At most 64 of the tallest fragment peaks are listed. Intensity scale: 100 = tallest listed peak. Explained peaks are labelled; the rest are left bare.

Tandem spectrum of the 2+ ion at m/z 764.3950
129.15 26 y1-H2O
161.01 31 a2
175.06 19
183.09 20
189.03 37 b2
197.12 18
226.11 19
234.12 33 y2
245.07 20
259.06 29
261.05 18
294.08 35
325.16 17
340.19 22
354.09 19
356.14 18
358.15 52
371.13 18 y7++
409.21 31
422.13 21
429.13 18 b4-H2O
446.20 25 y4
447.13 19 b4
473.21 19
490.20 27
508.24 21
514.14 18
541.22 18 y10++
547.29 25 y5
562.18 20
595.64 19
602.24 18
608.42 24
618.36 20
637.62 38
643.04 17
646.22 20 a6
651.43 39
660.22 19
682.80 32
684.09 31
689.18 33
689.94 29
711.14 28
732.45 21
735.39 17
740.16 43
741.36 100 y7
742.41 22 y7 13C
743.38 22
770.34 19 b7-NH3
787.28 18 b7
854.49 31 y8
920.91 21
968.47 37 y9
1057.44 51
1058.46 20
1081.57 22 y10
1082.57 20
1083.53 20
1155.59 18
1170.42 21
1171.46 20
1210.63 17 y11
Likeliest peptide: GMEELNIGHTIVSK
Certainty: 99%
PTMs: none; Chemical formula: C65H110N18O22S; Monoisotopic mass: 1526.7763 Da; Mass error: -0.5 ppm; Bonds covered: 9 of 13; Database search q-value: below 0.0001; From protein: Pyridoxine 5'-phosphate synthase (pdxJ, Q10X41); Taxon: Trichodesmium erythraeum

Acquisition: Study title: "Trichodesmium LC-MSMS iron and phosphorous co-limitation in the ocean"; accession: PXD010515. Organism: Trichodesmium erythraeum IMS101. The enzyme used for digestion was trypsin. The spectra were recorded on Orbitrap Fusion. The fragment scans are low resolution (about ±0.5 m/z).